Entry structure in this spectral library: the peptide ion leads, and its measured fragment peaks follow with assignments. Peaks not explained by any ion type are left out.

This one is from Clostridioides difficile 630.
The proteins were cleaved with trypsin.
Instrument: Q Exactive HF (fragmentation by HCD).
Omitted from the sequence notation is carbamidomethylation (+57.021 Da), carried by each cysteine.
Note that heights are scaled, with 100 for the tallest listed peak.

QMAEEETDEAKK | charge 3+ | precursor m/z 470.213
129.103 <100> <y1-H2O>
102.055 <70> <immonium E>
691.363 <52> <y6>
201.087 <50> <internal AE>
590.316 <46> <y5>
571.219 <40> <b5-H2O>
173.092 <40> <internal AE-CO>
442.176 <37> <b4-H2O>
147.113 <32> <y1>
475.290 <30> <y4>
130.086 <25> <y1-NH3>
275.207 <25> <y2>
241.082 <24> <internal EE-H2O>
242.097 <23> <b2-H2O>
346.245 <23> <y3>
530.745 <23> <y9-H2O++>
466.223 <22> <y8-H2O++>
820.402 <21> <y7>
313.132 <21> <b3-H2O>
949.449 <20> <y8>
200.139 <20> <internal AK>
700.262 <20> <b6-H2O>
217.082 <17> <internal TD>
259.093 <15> <internal EE>
401.702 <14> <y7-H2O++>
346.186 <13> <y6++>
213.088 <12> <internal ET-H2O>
457.278 <12> <y4-H2O>
245.078 <11> <internal DE>
243.078 <11> <b2-NH3>
231.100 <11> <internal ET>
346.127 <10> <internal ETD>
314.115 <10> <b3-NH3>
330.130 <10> <internal AEE>
931.435 <9> <y8-H2O>
232.112 <9> <a2>
417.163 <8> <internal TDEA>
802.393 <8> <y7-H2O>
316.114 <8> <internal DEA>
575.267 <8> <y10++>
104.054 <7> <immonium M>
257.197 <7> <y2-H2O>
101.072 <7> <a1>
260.106 <7> <b2>
229.143 <6> <y4-H2O++>
932.426 <6> <y8-NH3>
Confidence: 99%

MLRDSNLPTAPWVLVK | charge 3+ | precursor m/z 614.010
717.336 <100> <b6>
802.424 <58> <a7>
830.417 <56> <b7>
741.464 <40> <y6>
1010.608 <33> <y9>
129.103 <29> <y1-H2O>
147.113 <28> <y1>
812.502 <23> <y7>
383.208 <21> <internal PWV>
496.290 <20> <internal PWVL>
284.139 <16> <internal PW>
181.097 <15> <internal PT-H2O>
130.087 <14> <y1-NH3>
171.113 <14> <internal PT-CO>
913.549 <14> <y8>
199.108 <13> <internal PT>
371.237 <12> <y6++>
689.338 <11> <a6>
652.342 <7> <internal PTAPWV>
505.803 <7> <y9++>
359.265 <7> <y3>
603.291 <5> <b5>
992.591 <5> <y9-H2O>
217.135 <4> <a2>
359.165 <4> <b6++>
104.053 <4> <immonium M>
458.337 <4> <y4>
246.182 <4> <y2>
350.659 <4> <b6-NH3++>
644.413 <4> <y5>
256.146 <3> <internal PW-CO>
Confidence: 99%

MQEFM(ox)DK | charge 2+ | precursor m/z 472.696
104.053 <100> <immonium M>
129.103 <79> <y1-H2O>
147.113 <64> <y1>
120.081 <40> <immonium F>
796.320 <33> <y6-NH3>
685.284 <33> <y5>
621.288 <31> <y5-CH4SO>
130.087 <31> <y1-NH3>
556.244 <24> <y4>
262.140 <21> <y2>
409.176 <18> <y3>
398.172 <18> <y6-H2O++>
260.107 <18> <b2>
243.080 <17> <b2-NH3>
492.244 <16> <y4-CH4SO>
813.347 <15> <y6>
345.178 <14> <y3-CH4SO>
667.276 <13> <y5-H2O>
749.347 <12> <y6-CH4SO>
102.055 <9> <immonium E>
101.071 <7> <immonium Q>
244.129 <6> <y2-H2O>
795.336 <5> <y6-H2O>
Confidence: 99%

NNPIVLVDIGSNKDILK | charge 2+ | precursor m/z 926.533
1314.766 <100> <y12>
1102.613 <75> <y10>
229.094 <69> <b2>
1201.675 <68> <y11>
183.149 <67> <internal PI-CO>
411.236 <64> <a4>
326.146 <64> <b3>
310.212 <62> <internal PIV>
439.231 <62> <b4>
874.502 <57> <y8>
538.297 <54> <b5>
211.145 <53> <internal PI>
521.271 <50> <b5-NH3>
987.590 <45> <y9>
1414.827 <44> <y13 isotope>
812.989 <39> <y15++ isotope>
422.206 <39> <b4-NH3>
1413.830 <37> <y13>
147.113 <33> <y1>
423.296 <32> <internal PIVL>
129.102 <30> <y1-H2O>
812.485 <29> <y15++>
309.119 <27> <b3-NH3>
651.384 <16> <b6>
260.197 <14> <y2>
212.067 <11> <b2-NH3>
637.391 <11> <internal PIVLVD>
130.087 <11> <y1-NH3>
215.102 <11> <internal VD>
229.117 <10> <internal DI>
634.354 <10> <b6-NH3>
171.113 <9> <internal IG>
817.476 <9> <y7>
373.281 <8> <y3>
488.310 <8> <y4>
213.158 <7> <internal IV>
Confidence: 99%